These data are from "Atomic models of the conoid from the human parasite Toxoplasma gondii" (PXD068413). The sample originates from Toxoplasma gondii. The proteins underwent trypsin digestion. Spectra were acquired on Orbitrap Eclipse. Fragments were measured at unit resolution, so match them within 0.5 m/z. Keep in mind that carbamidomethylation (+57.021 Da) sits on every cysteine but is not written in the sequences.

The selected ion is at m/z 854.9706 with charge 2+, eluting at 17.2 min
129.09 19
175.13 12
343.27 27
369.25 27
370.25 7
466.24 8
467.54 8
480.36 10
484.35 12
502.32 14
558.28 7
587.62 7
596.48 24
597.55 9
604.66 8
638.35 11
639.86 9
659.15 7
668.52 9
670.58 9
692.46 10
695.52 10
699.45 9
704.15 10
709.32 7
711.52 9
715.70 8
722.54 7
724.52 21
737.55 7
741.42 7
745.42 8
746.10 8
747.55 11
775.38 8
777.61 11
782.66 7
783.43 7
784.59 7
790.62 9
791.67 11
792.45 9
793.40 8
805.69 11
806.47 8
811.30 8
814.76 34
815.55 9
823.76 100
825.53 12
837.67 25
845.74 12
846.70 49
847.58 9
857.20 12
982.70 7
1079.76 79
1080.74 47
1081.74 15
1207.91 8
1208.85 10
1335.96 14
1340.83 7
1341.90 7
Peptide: GSASAGAKPSALDKVPPR
ID confidence: confident
PTMs: none; Molecular formula: C73H125N23O24; Matched intensity: 39%; Taxon: Toxoplasma gondii; Neutral mass: 1707.927 Da; Residues the ladder does not order: G1-A3, G6-A7, A11-L12, K14-V15
Ion assignments:
175.13  y1
369.25  y3
370.25  y3 M+1
484.35  b7-H2O
502.32  b7
596.48  y5
597.55  y5 M+1
604.66  y11²⁺
668.52  y13²⁺
699.45  a9
704.15  y14²⁺
709.32  b9-H2O
711.52  y6
747.55  y15²⁺
814.76  b10
982.70  y9
1079.76  y10
1080.74  y10 M+1
1207.91  y11
1335.96  y13
1340.83  b15